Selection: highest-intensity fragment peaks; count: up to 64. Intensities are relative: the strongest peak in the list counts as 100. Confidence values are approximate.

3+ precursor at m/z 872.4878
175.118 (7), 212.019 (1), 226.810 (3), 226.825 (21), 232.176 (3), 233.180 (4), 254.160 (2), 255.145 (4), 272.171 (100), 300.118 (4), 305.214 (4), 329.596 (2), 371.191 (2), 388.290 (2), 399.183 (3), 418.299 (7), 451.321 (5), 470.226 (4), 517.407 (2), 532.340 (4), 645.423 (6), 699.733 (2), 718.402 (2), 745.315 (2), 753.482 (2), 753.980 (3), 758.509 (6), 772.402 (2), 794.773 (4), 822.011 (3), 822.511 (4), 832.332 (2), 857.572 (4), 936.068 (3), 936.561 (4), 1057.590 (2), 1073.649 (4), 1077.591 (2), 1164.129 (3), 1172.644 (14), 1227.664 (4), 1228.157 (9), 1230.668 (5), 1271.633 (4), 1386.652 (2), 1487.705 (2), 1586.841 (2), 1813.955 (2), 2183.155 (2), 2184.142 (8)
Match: [+304.2071]-LNLLVTDK[+304.2071]HVEGWDDPR
Estimated confidence: 0.99
PTMs: a TMTpro tag on the N-terminus and a TMTpro tag on K8
Theoretical neutral mass: 2614.4364 Da
Observed mass: 2614.442 Da
Order not shown by the fragments: T6-D7, V10-E11, G12-D15
Interpreted peaks: 175.118 [y1]; 254.160 [y2-H2O]; 255.145 [y2-NH3]; 272.171 [y2]; 305.214 [intact tag]; 418.299 [b1]; 532.340 [b2]; 645.423 [b3]; 745.315 [y6]; 753.482 [b8^2+]; 753.980 [b8^2+ isotope]; 758.509 [b4]; 822.011 [b9^2+]; 822.511 [b9^2+ isotope]; 857.572 [b5]; 936.068 [b11^2+]; 936.561 [b11^2+ isotope]; 1073.649 [b7]; 1164.129 [b15-NH3^2+]; 1172.644 [b15^2+]

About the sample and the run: The proteins were cleaved with trypsin. The mass spectrometer used for acquisition was Orbitrap Fusion Lumos.